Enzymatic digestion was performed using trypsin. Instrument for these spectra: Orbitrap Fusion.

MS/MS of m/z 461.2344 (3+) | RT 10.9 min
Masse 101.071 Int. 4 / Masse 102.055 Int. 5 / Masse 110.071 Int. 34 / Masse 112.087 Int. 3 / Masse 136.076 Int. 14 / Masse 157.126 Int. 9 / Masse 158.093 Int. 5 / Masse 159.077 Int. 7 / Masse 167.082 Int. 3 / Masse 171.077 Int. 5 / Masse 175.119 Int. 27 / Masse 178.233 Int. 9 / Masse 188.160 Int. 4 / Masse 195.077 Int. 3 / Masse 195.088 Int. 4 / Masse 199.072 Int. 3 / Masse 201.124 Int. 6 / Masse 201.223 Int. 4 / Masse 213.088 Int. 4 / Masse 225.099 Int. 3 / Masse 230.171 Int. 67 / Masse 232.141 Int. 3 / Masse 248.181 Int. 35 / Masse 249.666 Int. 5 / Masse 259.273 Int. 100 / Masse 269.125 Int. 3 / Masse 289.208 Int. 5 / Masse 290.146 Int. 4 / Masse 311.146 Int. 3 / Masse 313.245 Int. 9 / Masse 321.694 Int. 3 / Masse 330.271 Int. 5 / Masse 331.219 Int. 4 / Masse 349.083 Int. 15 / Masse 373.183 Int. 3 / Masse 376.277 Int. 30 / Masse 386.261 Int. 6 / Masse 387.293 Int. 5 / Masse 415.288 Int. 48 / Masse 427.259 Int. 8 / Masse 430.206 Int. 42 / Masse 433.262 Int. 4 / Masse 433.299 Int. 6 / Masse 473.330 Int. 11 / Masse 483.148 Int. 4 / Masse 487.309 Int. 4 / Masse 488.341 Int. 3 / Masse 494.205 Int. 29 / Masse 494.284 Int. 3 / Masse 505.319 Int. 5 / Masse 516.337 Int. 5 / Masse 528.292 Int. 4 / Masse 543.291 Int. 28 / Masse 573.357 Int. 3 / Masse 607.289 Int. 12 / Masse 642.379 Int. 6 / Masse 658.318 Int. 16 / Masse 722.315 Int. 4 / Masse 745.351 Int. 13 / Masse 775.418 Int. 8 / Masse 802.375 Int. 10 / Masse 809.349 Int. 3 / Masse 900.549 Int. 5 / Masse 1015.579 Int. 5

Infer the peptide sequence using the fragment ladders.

With m/z 461.2344 and charge 3+, the precursor has a neutral mass of 1380.681 Da.

y series, read from the C-terminus, beginning at water plus a proton (19.018):
y1 175.119: +156.101 = R
y2 290.146: +115.027 = D
y4 494.205: +204.059 = a gap (could be G + M(+15.99), in either order)
y5 607.289: +113.084 = L/I
y6 722.315: +115.026 = D
y7 809.349: +87.034 = S
End of the y ladder to MH+: 572.34 = a stretch of undetermined residues

b ladder from the N-terminus, baseline proton = 1.007:
b2 415.288: +414.281 = a gap (could be G + K(+229.16), in either order)
b3 516.337: +101.049 = T
b4 573.357: +57.020 = G
b6 775.418: +202.061 = a gap (could be A + M, or D + S, in either order)

Reading, N- to C-terminus: [414.281 Da]TGSDL[204.059 Da]DR (unresolved stretches are given as masses). I and L are not distinguished.

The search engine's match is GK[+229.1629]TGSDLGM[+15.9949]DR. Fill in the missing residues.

The gap of 414.281 is GK[+229.1629], calculated 414.279.
The gap of 204.059 is GM[+15.9949], calculated 204.057.
Calculated mass 1380.687 Da; observed 1380.681 Da.

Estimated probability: 0.99
Fragment ions:
175.119  y1
290.146  y2
494.205  y4
607.289  y5
722.315  y6
809.349  y7
415.288  b2
516.337  b3
573.357  b4
775.418  b6
158.093  y1-NH3
373.183  y3-CH4SO
430.206  y4-CH4SO
543.291  y5-CH4SO
658.318  y6-CH4SO
745.351  y7-CH4SO
802.375  y8-CH4SO
249.666  b3-H2O^2
642.379  b5-H2O
321.694  b5-H2O^2
387.293  a2
488.341  a3
112.087  immonium R-NH3
230.171  cleaved tag